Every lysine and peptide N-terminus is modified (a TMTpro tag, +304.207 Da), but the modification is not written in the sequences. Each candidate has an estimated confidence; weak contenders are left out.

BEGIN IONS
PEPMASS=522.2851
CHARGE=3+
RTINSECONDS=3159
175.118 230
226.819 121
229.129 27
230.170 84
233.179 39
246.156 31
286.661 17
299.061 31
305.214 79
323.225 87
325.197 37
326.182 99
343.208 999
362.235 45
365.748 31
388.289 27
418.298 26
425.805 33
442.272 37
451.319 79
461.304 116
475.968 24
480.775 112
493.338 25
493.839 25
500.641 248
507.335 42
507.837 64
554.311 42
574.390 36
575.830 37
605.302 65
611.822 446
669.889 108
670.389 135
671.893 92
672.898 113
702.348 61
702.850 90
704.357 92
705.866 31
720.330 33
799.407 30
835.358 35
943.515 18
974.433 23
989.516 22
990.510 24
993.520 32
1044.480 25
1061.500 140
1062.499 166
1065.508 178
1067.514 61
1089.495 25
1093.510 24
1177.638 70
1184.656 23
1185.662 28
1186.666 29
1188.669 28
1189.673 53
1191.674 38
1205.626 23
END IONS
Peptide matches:
* GVIRDDFDPAR (prob. 0.99)
Modified residues: only the fixed ones; Cleavages seen: 10 of 10; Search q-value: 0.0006
Peak identities: 175.118: y1; 229.129: y2-17; 246.156: y2; 305.214: whole tag; 325.197: y3-18; 326.182: y3-17; 343.208: y3; 362.235: b1; 365.748: b4^2+; 461.304: b2; 480.775: b6^2+; 554.311: b7^2+; 574.390: b3; 605.302: y5; 611.822: b8^2+; 720.330: y6; 835.358: y7; 943.515: b6-17; 974.433: y8-17

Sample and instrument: Proteolysis: trypsin. Instrument: Orbitrap Fusion Lumos.